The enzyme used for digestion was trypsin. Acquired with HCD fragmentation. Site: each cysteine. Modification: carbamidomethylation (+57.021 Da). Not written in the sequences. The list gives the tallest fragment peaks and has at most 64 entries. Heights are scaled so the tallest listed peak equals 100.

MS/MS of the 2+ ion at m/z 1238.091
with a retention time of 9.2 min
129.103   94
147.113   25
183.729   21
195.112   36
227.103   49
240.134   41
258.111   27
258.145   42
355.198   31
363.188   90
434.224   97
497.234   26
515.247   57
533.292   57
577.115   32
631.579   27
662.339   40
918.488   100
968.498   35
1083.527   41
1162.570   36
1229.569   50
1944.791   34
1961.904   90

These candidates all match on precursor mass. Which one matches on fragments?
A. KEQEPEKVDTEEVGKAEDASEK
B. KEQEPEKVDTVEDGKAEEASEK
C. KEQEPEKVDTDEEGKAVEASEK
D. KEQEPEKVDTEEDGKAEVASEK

Option D, KEQEPEKVDTEEDGKAEVASEK. Matched b and y ion counts: 8 for A, 7 for B, 9 for C and 11 for D.

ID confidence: 0.99
Marked peaks: 129.10 -> y1-H2O; 147.11 -> y1; 227.10 -> int EP; 240.13 -> b2-H2O; 258.11 -> int EQ; 258.15 -> b2; 355.20 -> int PEK; 363.19 -> y3; 434.22 -> y4; 497.23 -> b4-H2O; 515.25 -> b4; 533.29 -> y5; 662.34 -> y6; 918.49 -> y9; 968.50 -> b8; 1083.53 -> b9; 1162.57 -> y11; 1229.57 -> precursor-NH3^2